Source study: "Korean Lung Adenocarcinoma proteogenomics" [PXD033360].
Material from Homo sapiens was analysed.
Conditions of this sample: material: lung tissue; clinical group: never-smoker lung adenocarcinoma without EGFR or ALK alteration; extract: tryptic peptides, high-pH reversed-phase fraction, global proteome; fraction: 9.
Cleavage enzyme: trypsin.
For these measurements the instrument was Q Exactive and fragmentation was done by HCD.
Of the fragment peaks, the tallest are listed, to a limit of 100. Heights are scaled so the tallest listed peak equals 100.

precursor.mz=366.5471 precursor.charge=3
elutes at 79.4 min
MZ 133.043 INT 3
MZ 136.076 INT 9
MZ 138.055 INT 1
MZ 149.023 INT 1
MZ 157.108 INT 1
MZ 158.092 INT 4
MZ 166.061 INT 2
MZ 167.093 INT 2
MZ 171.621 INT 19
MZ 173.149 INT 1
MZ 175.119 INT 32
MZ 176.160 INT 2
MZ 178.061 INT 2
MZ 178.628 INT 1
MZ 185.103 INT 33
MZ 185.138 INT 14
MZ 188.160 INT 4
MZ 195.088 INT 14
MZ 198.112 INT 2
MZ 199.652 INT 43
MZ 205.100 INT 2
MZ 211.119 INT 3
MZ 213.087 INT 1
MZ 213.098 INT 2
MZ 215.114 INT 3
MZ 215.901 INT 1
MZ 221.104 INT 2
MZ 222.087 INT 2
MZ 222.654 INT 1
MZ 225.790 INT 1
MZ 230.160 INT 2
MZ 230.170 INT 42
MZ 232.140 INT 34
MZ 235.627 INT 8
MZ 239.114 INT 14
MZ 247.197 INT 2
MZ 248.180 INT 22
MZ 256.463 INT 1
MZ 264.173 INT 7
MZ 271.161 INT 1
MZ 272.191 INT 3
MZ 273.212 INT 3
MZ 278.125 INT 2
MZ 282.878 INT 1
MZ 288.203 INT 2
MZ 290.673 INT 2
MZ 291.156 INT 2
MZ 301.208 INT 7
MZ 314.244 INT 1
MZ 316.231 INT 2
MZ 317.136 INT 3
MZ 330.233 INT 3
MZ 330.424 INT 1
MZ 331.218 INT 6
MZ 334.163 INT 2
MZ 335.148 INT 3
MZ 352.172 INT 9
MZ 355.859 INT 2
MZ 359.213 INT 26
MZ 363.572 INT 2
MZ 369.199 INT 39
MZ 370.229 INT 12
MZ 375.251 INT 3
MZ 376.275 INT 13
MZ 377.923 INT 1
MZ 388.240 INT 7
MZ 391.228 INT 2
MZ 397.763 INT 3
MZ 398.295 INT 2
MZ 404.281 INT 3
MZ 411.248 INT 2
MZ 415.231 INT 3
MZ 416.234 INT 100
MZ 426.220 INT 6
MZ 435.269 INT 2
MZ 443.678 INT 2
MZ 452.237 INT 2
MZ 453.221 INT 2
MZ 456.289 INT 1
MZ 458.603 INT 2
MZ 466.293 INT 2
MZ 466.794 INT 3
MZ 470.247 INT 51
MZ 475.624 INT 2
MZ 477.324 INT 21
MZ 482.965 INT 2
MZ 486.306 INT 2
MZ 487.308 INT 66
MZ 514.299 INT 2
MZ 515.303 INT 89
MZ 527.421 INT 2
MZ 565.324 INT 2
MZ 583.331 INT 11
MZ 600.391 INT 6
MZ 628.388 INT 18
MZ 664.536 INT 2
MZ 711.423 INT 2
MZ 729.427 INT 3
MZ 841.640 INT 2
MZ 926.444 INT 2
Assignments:
y1 +R	175.119
y2 +G	232.140
y3 +H	369.199
y3^2	185.103
y4 +T	470.247
y4^2	235.627
y5 +L	583.331
b1 +[+229.1629]-Q[+0.9840]	359.213
b2 +G	416.234
b3 +V	515.303
b4 +L	628.388
y1-H2O	157.108
y1-NH3	158.092
y2-NH3	215.114
y3-NH3	352.172
y4-H2O	452.237
y4-NH3	453.221
y5-H2O	565.324
b5-H2O	711.423
a1	331.218
a2	388.240
a3	487.308
a4	600.391
int. HG-CO	167.093
int. HG	195.088
int. TH-CO	211.119
int. TH-H2O	221.104
int. TH	239.114
cleaved tag	230.170
Possible sequences:
* [+229.1629]-Q[+0.9840]GVLTHGR (99%)
Modifications: a TMT 6/10/11-plex tag on the N-terminus and deamidation on Q1 | Formula: C44[13C]4H81N14[15N]O14 | Precursor error: +0.2 ppm | Backbone bonds with an ion: 7 of 7 | Species: Homo sapiens | Measured neutral mass: 1096.619 Da